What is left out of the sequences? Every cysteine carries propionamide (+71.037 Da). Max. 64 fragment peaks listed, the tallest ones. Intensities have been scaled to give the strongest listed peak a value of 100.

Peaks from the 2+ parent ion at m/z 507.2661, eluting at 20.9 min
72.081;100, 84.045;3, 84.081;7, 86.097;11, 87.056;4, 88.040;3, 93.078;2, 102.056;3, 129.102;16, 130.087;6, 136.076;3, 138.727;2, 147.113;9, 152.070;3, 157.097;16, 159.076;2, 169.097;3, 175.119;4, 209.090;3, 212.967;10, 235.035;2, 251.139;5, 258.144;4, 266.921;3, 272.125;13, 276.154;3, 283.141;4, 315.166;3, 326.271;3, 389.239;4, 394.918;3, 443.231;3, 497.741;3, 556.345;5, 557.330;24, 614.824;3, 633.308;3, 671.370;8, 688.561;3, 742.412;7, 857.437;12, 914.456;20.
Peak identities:
| m/z | ion |
|---|---|
| 72.081 | immonium V |
| 84.081 | immonium K-NH3 |
| 86.097 | immonium L/I |
| 87.056 | immonium N |
| 88.040 | immonium D |
| 129.102 | a2 |
| 130.087 | y1-NH3 |
| 147.113 | y1 |
| 157.097 | b2 |
| 169.097 | PA internal |
| 258.144 | y2-H2O |
| 272.125 | b3 |
| 276.154 | y2 |
| 283.141 | ANP internal |
| 389.239 | y3 |
| 557.330 | y5 |
| 671.370 | y6 |
| 742.412 | y7 |
| 857.437 | y8 |
| 914.456 | y9 |
Sequences that fit:
1. VGDANPALQ(+0.98)K (high, 99%)
PTMs: deamidation on Q9
Molecular formula: C43H72N12O16
Precursor error: -1.3 ppm
Matched intensity: 78%
Protein's organism: Bos taurus
Order not shown by the fragments: P6-A7

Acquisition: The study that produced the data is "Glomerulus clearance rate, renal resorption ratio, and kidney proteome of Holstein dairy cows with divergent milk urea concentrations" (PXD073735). This one is from Bos taurus. Sample details: strain: German Holstein; material: kidney cortex and medulla; medium: total mixed ration, 15% crude protein. Proteolysis: trypsin. The instrument used was Q Exactive HF.